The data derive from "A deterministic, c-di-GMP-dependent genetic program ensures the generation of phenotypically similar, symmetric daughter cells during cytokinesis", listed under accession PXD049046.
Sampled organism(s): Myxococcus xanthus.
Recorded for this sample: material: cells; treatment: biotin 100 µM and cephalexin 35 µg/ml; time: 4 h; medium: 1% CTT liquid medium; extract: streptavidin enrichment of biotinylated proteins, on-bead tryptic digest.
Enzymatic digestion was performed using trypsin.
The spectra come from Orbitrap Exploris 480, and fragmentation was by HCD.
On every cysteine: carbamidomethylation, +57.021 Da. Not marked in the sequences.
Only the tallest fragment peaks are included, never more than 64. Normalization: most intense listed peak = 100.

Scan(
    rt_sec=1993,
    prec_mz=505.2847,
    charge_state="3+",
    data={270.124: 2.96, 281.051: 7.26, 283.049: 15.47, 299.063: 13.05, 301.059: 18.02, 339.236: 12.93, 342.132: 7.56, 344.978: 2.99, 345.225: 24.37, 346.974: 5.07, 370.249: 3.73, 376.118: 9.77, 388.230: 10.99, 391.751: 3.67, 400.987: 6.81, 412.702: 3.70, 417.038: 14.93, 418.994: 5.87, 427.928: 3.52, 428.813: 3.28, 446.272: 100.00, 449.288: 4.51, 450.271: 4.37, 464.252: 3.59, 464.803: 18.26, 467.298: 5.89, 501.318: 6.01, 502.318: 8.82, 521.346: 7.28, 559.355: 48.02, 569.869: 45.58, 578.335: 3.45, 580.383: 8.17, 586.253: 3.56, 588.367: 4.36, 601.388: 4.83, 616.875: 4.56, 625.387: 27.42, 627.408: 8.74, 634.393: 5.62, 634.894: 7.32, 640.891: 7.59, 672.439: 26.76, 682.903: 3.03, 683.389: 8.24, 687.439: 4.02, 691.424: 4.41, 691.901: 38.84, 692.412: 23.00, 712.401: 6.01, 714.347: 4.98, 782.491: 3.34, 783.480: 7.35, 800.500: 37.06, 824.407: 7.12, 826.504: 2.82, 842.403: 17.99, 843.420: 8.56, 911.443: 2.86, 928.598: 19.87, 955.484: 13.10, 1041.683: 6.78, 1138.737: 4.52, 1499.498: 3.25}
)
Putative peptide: MDEPLKQLLTLGR
Confidence in the match: confident, 99%
Modified residues: none | Molecular formula: C66H116N18O20S | Share of listed intensity explained: 70% | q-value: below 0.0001 | Species: Myxococcus xanthus | Measured neutral mass: 1512.832 Da | Order not fixed by the main ion series: L11-R13
Marked peaks: y_3 at 345.225; y_4 at 446.272; y_5 at 559.355; y_6 at 672.439; y_7 at 800.500; y_8 at 928.598; y_8^2 at 464.803; y_9 at 1041.683; y_9^2 at 521.346; y_10 at 1138.737; y_10^2 at 569.869; y_11^2 at 634.393; y_12^2 at 691.901; b_3 at 376.118; b_5 at 586.253; b_6 at 714.347; b_7 at 842.403; b_8 at 955.484; y_7-H2O at 782.491; y_7-NH3 at 783.480; y_7-H2O^2 at 391.751; y_11-H2O^2 at 625.387; y_12-H2O^2 at 682.903; y_12-NH3^2 at 683.389; b_7-H2O at 824.407; b_7-H2O^2 at 412.702; int. PLK at 339.236; int. DEP at 342.132; int. PLKQ at 467.298; int. PLKQL at 580.383; y_11^2+i at 634.894